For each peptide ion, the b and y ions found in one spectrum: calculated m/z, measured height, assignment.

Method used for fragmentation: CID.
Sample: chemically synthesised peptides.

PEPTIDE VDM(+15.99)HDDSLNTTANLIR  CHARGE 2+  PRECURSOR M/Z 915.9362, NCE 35
mz=288.203, abundance=3, assignment=y2
mz=362.138, abundance=1, assignment=b3
mz=401.287, abundance=5, assignment=y3
mz=465.187, abundance=1, assignment=b8²⁺
mz=499.197, abundance=6, assignment=b4
mz=508.298, abundance=1, assignment=y9²⁺
mz=515.330, abundance=19, assignment=y4
mz=522.209, abundance=1, assignment=b9²⁺
mz=572.732, abundance=1, assignment=b10²⁺
mz=586.367, abundance=18, assignment=y5
mz=609.328, abundance=1, assignment=y11²⁺
mz=614.224, abundance=13, assignment=b5
mz=623.256, abundance=1, assignment=b11²⁺
mz=687.415, abundance=25, assignment=y6
mz=729.251, abundance=19, assignment=b6
mz=735.371, abundance=37, assignment=y13²⁺
mz=772.338, abundance=1, assignment=b14²⁺
mz=788.462, abundance=25, assignment=y7
mz=808.888, abundance=100, assignment=y14²⁺
mz=816.283, abundance=8, assignment=b7
mz=866.402, abundance=20, assignment=y15²⁺
mz=902.505, abundance=43, assignment=y8
mz=929.367, abundance=6, assignment=b8
mz=1015.589, abundance=21, assignment=y9
mz=1043.410, abundance=10, assignment=b9
mz=1102.621, abundance=42, assignment=y10
mz=1144.458, abundance=7, assignment=b10
mz=1217.648, abundance=39, assignment=y11
mz=1245.505, abundance=4, assignment=b11
mz=1316.542, abundance=6, assignment=b12
mz=1332.675, abundance=40, assignment=y12
mz=1430.585, abundance=4, assignment=b13
mz=1469.734, abundance=9, assignment=y13
mz=1543.669, abundance=5, assignment=b14
mz=1616.770, abundance=1, assignment=y14
mz=1656.753, abundance=8, assignment=b15
mz=1731.797, abundance=1, assignment=y15

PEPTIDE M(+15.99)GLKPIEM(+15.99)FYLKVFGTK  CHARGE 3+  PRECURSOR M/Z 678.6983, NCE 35
mz=205.064, abundance=3, assignment=b2
mz=248.160, abundance=1, assignment=y2
mz=272.152, abundance=1, assignment=b5²⁺
mz=276.163, abundance=1, assignment=y5²⁺
mz=305.182, abundance=4, assignment=y3
mz=318.148, abundance=16, assignment=b3
mz=340.211, abundance=4, assignment=y6²⁺
mz=393.215, abundance=3, assignment=b7²⁺
mz=396.753, abundance=3, assignment=y7²⁺
mz=446.243, abundance=2, assignment=b4
mz=452.250, abundance=16, assignment=y4
mz=466.733, abundance=14, assignment=b8²⁺
mz=478.284, abundance=9, assignment=y8²⁺
mz=540.267, abundance=14, assignment=b9²⁺
mz=543.296, abundance=2, assignment=b5
mz=551.319, abundance=31, assignment=y5
mz=621.799, abundance=8, assignment=b10²⁺
mz=625.336, abundance=29, assignment=y10²⁺
mz=656.380, abundance=11, assignment=b6
mz=679.414, abundance=1, assignment=y6
mz=689.857, abundance=3, assignment=y11²⁺
mz=742.388, abundance=3, assignment=b12²⁺
mz=746.399, abundance=1, assignment=y12²⁺
mz=785.423, abundance=19, assignment=b7
mz=791.922, abundance=6, assignment=b13²⁺
mz=792.498, abundance=39, assignment=y7
mz=794.926, abundance=100, assignment=y13²⁺
mz=858.973, abundance=38, assignment=y14²⁺
mz=865.456, abundance=9, assignment=b14²⁺
mz=893.967, abundance=6, assignment=b15²⁺
mz=915.515, abundance=6, assignment=y15²⁺
mz=932.458, abundance=7, assignment=b8
mz=944.026, abundance=12, assignment=y16²⁺
mz=944.491, abundance=12, assignment=b16²⁺
mz=955.561, abundance=18, assignment=y8
mz=1079.526, abundance=11, assignment=b9
mz=1102.630, abundance=8, assignment=y9
mz=1242.590, abundance=4, assignment=b10
mz=1249.665, abundance=1, assignment=y10
mz=1355.674, abundance=5, assignment=b11
mz=1378.708, abundance=1, assignment=y11
mz=1491.792, abundance=1, assignment=y12
mz=1588.844, abundance=1, assignment=y13

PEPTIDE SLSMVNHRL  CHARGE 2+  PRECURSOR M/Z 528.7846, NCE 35
mz=201.123, abundance=10, assignment=b2
mz=270.156, abundance=12, assignment=y4²⁺
mz=288.155, abundance=18, assignment=b3
mz=288.203, abundance=18, assignment=y2
mz=319.690, abundance=5, assignment=y5²⁺
mz=385.187, abundance=11, assignment=b7²⁺
mz=385.211, abundance=11, assignment=y6²⁺
mz=425.262, abundance=16, assignment=y3
mz=428.727, abundance=100, assignment=y7²⁺
mz=463.237, abundance=22, assignment=b8²⁺
mz=485.269, abundance=8, assignment=y8²⁺
mz=518.264, abundance=3, assignment=b5
mz=539.305, abundance=45, assignment=y4
mz=632.307, abundance=1, assignment=b6
mz=638.373, abundance=37, assignment=y5
mz=769.366, abundance=18, assignment=b7
mz=769.414, abundance=18, assignment=y6
mz=856.446, abundance=38, assignment=y7
mz=925.467, abundance=1, assignment=b8
mz=969.530, abundance=1, assignment=y8

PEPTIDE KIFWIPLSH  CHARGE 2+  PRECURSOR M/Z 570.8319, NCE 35
mz=156.077, abundance=1, assignment=y1
mz=227.126, abundance=1, assignment=y4²⁺
mz=242.186, abundance=7, assignment=b2
mz=243.109, abundance=15, assignment=y2
mz=356.193, abundance=3, assignment=y3
mz=389.255, abundance=8, assignment=b3
mz=393.239, abundance=1, assignment=b6²⁺
mz=450.242, abundance=1, assignment=y7²⁺
mz=453.246, abundance=100, assignment=y4
mz=493.297, abundance=1, assignment=b8²⁺
mz=506.784, abundance=1, assignment=y8²⁺
mz=566.330, abundance=1, assignment=y5
mz=575.334, abundance=2, assignment=b4
mz=688.418, abundance=55, assignment=b5
mz=752.409, abundance=24, assignment=y6
mz=785.471, abundance=2, assignment=b6
mz=898.555, abundance=16, assignment=b7
mz=899.477, abundance=70, assignment=y7
mz=985.587, abundance=27, assignment=b8
mz=1012.561, abundance=30, assignment=y8

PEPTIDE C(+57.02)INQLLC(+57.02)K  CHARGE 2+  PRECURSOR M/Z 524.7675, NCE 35
mz=147.113, abundance=1, assignment=y1
mz=267.159, abundance=1, assignment=y4²⁺
mz=274.122, abundance=19, assignment=b2
mz=307.143, abundance=30, assignment=y2
mz=331.189, abundance=1, assignment=y5²⁺
mz=388.165, abundance=7, assignment=b3
mz=388.210, abundance=7, assignment=y6²⁺
mz=420.228, abundance=23, assignment=y3
mz=444.752, abundance=1, assignment=y7²⁺
mz=516.224, abundance=52, assignment=b4
mz=533.312, abundance=14, assignment=y4
mz=629.308, abundance=11, assignment=b5
mz=661.370, abundance=12, assignment=y5
mz=742.392, abundance=11, assignment=b6
mz=775.413, abundance=100, assignment=y6
mz=888.497, abundance=2, assignment=y7
mz=902.422, abundance=12, assignment=b7

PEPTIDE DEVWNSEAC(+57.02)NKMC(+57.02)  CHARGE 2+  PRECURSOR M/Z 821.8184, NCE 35
mz=245.077, abundance=1, assignment=b2
mz=310.089, abundance=3, assignment=y2
mz=344.145, abundance=2, assignment=b3
mz=392.151, abundance=1, assignment=y6²⁺
mz=438.184, abundance=2, assignment=y3
mz=500.188, abundance=1, assignment=y8²⁺
mz=530.225, abundance=3, assignment=b4
mz=552.227, abundance=4, assignment=y4
mz=557.210, abundance=1, assignment=y9²⁺
mz=644.267, abundance=5, assignment=b5
mz=650.249, abundance=6, assignment=y10²⁺
mz=667.278, abundance=6, assignment=b11²⁺
mz=699.784, abundance=5, assignment=y11²⁺
mz=712.258, abundance=8, assignment=y5
mz=731.299, abundance=6, assignment=b6
mz=732.798, abundance=19, assignment=b12²⁺
mz=764.305, abundance=100, assignment=y12²⁺
mz=783.295, abundance=15, assignment=y6
mz=860.342, abundance=2, assignment=b7
mz=912.337, abundance=4, assignment=y7
mz=931.379, abundance=3, assignment=b8
mz=999.369, abundance=6, assignment=y8
mz=1091.410, abundance=3, assignment=b9
mz=1113.412, abundance=6, assignment=y9
mz=1205.453, abundance=1, assignment=b10
mz=1299.491, abundance=3, assignment=y10
mz=1333.548, abundance=3, assignment=b11
mz=1398.560, abundance=1, assignment=y11
mz=1464.588, abundance=7, assignment=b12

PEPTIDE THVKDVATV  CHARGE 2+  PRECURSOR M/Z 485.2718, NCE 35
mz=219.134, abundance=33, assignment=y2
mz=239.114, abundance=70, assignment=b2
mz=290.171, abundance=4, assignment=y3
mz=291.156, abundance=1, assignment=b5²⁺
mz=338.182, abundance=34, assignment=b3
mz=340.690, abundance=3, assignment=b6²⁺
mz=366.219, abundance=1, assignment=y7²⁺
mz=376.208, abundance=9, assignment=b7²⁺
mz=389.239, abundance=2, assignment=y4
mz=426.732, abundance=100, assignment=b8²⁺
mz=434.748, abundance=31, assignment=y8²⁺
mz=466.277, abundance=2, assignment=b4
mz=504.266, abundance=1, assignment=y5
mz=581.304, abundance=8, assignment=b5
mz=632.361, abundance=33, assignment=y6
mz=680.373, abundance=20, assignment=b6
mz=731.430, abundance=92, assignment=y7
mz=751.410, abundance=64, assignment=b7
mz=852.457, abundance=16, assignment=b8
mz=868.489, abundance=1, assignment=y8

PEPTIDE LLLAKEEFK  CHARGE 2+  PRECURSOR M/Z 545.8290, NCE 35
mz=227.175, abundance=28, assignment=b2
mz=270.199, abundance=1, assignment=b5²⁺
mz=294.181, abundance=28, assignment=y2
mz=340.259, abundance=12, assignment=b3
mz=340.684, abundance=3, assignment=y5²⁺
mz=376.203, abundance=2, assignment=y6²⁺
mz=399.242, abundance=2, assignment=b7²⁺
mz=411.297, abundance=6, assignment=b4
mz=423.224, abundance=9, assignment=y3
mz=432.745, abundance=100, assignment=y7²⁺
mz=472.776, abundance=2, assignment=b8²⁺
mz=489.287, abundance=27, assignment=y8²⁺
mz=539.392, abundance=5, assignment=b5
mz=552.266, abundance=7, assignment=y4
mz=668.434, abundance=11, assignment=b6
mz=680.361, abundance=26, assignment=y5
mz=751.398, abundance=55, assignment=y6
mz=797.477, abundance=39, assignment=b7
mz=864.483, abundance=93, assignment=y7
mz=944.545, abundance=17, assignment=b8
mz=977.567, abundance=3, assignment=y8

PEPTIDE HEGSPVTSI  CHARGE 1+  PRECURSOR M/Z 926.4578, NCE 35
mz=267.109, abundance=7, assignment=b2
mz=320.182, abundance=6, assignment=y3
mz=324.130, abundance=2, assignment=b3
mz=411.162, abundance=41, assignment=b4
mz=419.250, abundance=1, assignment=y4
mz=508.215, abundance=3, assignment=b5
mz=516.303, abundance=79, assignment=y5
mz=603.335, abundance=16, assignment=y6
mz=607.283, abundance=100, assignment=b6
mz=660.356, abundance=18, assignment=y7
mz=708.331, abundance=74, assignment=b7
mz=789.399, abundance=18, assignment=y8
mz=795.363, abundance=72, assignment=b8